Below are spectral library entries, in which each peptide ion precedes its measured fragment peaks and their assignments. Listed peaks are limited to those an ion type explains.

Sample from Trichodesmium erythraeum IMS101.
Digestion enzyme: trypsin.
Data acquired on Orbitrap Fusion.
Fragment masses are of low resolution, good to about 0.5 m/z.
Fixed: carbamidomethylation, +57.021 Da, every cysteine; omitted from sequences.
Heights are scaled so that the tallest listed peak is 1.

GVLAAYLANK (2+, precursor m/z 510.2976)
129.12  1.00 <a2 or y1-H2O>
157.09  0.94 <b2>
679.25  0.85 <y6>
332.09  0.79 <y3>
261.03  0.79 <y2>
750.30  0.78 <y7>
445.23  0.62 <y4>
136.05  0.54 <imm Y>
270.05  0.42 <b3>
680.27  0.42 <y6 13C>
Certainty: 99%